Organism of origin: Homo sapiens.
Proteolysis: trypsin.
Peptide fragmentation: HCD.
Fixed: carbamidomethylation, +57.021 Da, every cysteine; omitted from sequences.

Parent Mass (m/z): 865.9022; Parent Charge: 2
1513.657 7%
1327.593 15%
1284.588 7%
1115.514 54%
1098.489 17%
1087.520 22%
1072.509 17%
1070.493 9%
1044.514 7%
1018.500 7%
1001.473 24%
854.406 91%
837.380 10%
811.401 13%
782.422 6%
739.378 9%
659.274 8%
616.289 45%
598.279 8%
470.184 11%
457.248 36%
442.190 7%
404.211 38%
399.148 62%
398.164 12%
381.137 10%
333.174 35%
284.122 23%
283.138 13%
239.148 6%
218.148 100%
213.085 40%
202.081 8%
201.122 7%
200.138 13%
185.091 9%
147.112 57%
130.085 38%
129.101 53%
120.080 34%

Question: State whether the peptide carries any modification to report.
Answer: Yes, the peptide bears carbamylation on the N-terminus.

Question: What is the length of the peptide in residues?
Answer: Residue count: 16.

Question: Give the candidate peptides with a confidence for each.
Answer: (carb)-GTVRPANDFNPDADAK
Probability: 0.99
Other contenders: n/a

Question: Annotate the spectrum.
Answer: {"147.11": "y1 +K", "218.15": "y2 +A", "333.17": "y3 +D", "404.21": "y4 +A", "616.29": "y6 +PD", "202.08": "b2 +(carb)-GT", "457.25": "b4 +VR", "739.38": "b7 +PAN", "854.41": "b8 +D", "1001.47": "b9 +F", "1115.51": "b10 +N", "1327.59": "b12 +PD", "1513.66": "b14 +AD", "129.10": "y1-H2O", "130.09": "y1-NH3", "200.14": "y2-H2O", "201.12": "y2-NH3", "598.28": "y6-H2O", "283.14": "b3-H2O", "837.38": "b8-NH3", "1098.49": "b10-NH3", "1087.52": "a10", "185.09": "internal PD-CO", "213.09": "internal PD", "284.12": "internal PDA", "398.16": "internal PAND", "399.15": "internal PDAD", "470.18": "internal PDADA", "659.27": "internal PANDFN", "120.08": "immonium F"}

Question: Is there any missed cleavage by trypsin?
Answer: No missed sites.

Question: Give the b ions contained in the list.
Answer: b2, b4, b7, b8, b9, b10, b12 and b14.

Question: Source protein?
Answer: Annexin A6 (ANXA6, P08133), residues 355 to 370.

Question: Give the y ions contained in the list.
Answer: y1, y2, y3, y4 and y6.